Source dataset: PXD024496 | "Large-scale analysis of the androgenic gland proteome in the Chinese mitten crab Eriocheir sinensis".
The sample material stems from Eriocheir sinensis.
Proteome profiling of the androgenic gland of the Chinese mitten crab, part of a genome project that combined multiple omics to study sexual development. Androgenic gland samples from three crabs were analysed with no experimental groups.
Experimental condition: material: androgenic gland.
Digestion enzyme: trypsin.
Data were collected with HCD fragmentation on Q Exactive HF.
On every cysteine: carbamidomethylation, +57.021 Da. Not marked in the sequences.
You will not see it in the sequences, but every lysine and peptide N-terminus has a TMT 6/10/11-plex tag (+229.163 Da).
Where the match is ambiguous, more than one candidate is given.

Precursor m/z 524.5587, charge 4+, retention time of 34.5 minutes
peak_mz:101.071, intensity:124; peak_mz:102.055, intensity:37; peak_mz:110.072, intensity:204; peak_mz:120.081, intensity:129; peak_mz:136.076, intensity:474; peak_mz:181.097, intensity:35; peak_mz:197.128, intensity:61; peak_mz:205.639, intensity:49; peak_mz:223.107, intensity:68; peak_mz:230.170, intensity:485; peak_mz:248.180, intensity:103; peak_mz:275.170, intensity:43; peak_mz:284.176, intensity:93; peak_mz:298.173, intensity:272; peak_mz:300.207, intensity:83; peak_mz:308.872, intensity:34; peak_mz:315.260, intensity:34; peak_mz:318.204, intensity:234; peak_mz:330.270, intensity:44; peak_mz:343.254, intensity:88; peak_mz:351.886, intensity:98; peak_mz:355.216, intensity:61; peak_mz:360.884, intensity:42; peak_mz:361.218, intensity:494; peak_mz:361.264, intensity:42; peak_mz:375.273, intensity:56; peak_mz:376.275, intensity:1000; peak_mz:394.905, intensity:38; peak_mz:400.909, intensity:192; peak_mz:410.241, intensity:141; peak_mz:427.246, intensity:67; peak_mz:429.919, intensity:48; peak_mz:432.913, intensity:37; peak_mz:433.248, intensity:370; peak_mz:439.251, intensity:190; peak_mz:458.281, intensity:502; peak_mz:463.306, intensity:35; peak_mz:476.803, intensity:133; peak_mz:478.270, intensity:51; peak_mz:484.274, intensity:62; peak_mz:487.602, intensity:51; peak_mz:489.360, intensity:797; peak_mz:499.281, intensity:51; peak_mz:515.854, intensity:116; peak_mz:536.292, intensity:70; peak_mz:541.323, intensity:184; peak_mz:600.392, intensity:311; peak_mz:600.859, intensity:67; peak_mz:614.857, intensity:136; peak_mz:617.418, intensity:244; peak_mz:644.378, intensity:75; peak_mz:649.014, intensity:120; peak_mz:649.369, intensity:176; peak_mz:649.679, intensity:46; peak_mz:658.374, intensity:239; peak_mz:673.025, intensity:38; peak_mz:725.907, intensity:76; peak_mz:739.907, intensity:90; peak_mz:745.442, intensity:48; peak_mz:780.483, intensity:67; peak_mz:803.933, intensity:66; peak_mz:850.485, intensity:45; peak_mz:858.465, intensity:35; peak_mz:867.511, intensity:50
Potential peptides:
* LN[+0.9840]HKEFSYQIK - near certain
Molecular formula: C89[13C]12H158N19[15N]3O25
Theoretical neutral mass: 2094.2082 Da
Error: -1.2 ppm
Backbone bonds with an ion: 10 of 10
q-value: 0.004
Measured neutral mass: 2094.206 Da
Peak annotations: immonium Q (101.07); immonium E (102.06); immonium H (110.07); immonium F (120.08); immonium Y (136.08); tag ion (230.17); b3(2+) (298.17); a1 (315.26); b4(3+) (318.20); b1 (343.25); b5(3+) (361.22); y1 (376.28); b6(3+) (410.24); b7(3+) (439.25); b2 (458.28); b4(2+) (476.80); y2 (489.36); y6-NH3(2+) (499.28); b9(3+) (536.29); b5(2+) (541.32); y3-NH3 (600.39); b6(2+) (614.86); y3 (617.42); b7-H2O(2+) (649.37); b7(2+) (658.37); b8(2+) (739.91); y4 (780.48); b9(2+) (803.93); y5-NH3 (850.49); y5 (867.51)